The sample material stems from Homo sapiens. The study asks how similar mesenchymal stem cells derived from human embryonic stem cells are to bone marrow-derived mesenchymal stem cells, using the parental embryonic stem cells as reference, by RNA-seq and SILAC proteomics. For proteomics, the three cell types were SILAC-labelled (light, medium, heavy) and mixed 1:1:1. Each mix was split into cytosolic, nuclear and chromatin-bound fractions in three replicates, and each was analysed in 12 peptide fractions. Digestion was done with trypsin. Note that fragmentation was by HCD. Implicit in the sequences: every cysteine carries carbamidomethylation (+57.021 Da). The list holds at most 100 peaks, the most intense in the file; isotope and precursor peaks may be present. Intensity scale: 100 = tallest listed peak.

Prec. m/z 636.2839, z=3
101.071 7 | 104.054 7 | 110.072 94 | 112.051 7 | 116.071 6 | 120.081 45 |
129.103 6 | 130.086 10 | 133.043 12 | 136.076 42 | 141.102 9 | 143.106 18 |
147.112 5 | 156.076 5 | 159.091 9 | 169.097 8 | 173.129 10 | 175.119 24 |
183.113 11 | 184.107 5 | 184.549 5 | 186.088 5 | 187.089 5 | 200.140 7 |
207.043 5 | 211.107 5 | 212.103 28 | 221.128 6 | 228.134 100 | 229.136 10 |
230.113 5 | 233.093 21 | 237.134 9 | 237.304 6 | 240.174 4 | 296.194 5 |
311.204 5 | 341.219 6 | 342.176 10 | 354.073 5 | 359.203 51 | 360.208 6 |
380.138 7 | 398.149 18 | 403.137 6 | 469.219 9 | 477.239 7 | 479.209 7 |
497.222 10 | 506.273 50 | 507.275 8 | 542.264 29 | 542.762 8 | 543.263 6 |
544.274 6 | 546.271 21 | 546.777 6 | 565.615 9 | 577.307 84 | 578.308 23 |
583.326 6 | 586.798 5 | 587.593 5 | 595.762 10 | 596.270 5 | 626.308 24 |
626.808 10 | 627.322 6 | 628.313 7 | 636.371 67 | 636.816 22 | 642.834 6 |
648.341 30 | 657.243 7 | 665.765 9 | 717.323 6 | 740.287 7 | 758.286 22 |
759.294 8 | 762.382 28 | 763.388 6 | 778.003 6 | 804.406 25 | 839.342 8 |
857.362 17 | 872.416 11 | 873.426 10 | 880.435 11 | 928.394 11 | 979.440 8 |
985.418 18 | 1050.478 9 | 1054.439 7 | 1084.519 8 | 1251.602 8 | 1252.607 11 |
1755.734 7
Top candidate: EMHVCTVAGCNAAFPSR
Estimated probability: 0.99
Mods: only the fixed ones
Precursor mass error: +0.8 ppm
Share of listed intensity explained: 56%
Bond coverage: 13 of 16
Protein: Zinc finger protein basonuclin-2 (BNC2, Q6ZN30)
Taxon: Homo sapiens
Observed mass: 1905.830 Da
Residues the ladder does not order: E1-H3, P15-S16
Fragment ions: 104.054 immonium M; 110.072 immonium H; 120.081 immonium F; 133.043 immonium C(cam); 175.119 y1; 186.088 int. NA; 228.134 int. VAG; 229.136 int. VAG 13C; 233.093 a2; 237.134 int. HV; 342.176 y3-NH3; 359.203 y3; 360.208 y3 13C; 380.138 b3-H2O; 398.149 b3; 403.137 int. AGCN; 469.219 a4; 479.209 b4-H2O; 497.222 b4; 506.273 y4; 507.275 y4 13C; 577.307 y5; 578.308 y5 13C; 648.341 y6; 657.243 b5; 665.765 b12 2+; 740.287 b6-H2O; 758.286 b6; 759.294 b6 13C; 762.382 y7; 763.388 y7 13C; 839.342 b7-H2O; 857.362 b7; 928.394 b8; 979.440 y9; 985.418 b9; 1050.478 y10